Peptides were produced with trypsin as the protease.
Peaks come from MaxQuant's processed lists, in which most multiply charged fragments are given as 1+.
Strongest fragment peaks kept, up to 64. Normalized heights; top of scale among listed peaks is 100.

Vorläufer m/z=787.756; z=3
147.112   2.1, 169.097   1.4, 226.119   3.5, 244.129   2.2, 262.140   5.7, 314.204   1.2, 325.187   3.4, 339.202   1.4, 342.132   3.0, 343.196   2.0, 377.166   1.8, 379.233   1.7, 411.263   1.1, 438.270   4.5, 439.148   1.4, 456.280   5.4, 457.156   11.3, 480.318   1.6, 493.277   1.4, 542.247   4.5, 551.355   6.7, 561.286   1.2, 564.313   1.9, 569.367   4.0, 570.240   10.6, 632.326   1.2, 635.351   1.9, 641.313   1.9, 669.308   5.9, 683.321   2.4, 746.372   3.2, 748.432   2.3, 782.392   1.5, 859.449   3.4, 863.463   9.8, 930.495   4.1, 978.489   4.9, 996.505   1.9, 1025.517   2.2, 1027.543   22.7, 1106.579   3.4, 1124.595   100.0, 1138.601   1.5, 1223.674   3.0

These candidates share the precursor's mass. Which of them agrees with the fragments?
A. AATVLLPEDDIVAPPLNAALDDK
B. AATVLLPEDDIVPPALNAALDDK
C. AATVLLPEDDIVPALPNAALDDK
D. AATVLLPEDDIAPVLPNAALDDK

Answer: B
b and y ions that find a matching peak: 15 for A, 17 for B, 15 for C and 13 for D.

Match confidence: almost certain, 99%
Fragment annotation: 1124.595 is y(11), 1027.543 is y(10), 457.156 is PEDD internal, 570.240 is PEDDI internal, 551.355 is b(6)-H2O, 669.308 is PEDDIV internal, 262.140 is y(2), 456.280 is b(5), 438.270 is b(5)-H2O, 930.495 is y(9), 569.367 is b(6), 226.119 is b(3)-H2O, 859.449 is y(8), 325.187 is b(4)-H2O, 1106.579 is y(11)-H2O, 746.372 is y(7), 342.132 is PED internal, 1223.674 is y(12), 1025.517 is b(10), 244.129 is b(3), 147.112 is y(1), 343.196 is b(4), 564.313 is PPALNA internal, 377.166 is y(3), 379.233 is PPAL internal, 1138.601 is b(11), 169.097 is PA internal, 493.277 is PPALN internal, 561.286 is y(5), 632.326 is y(6)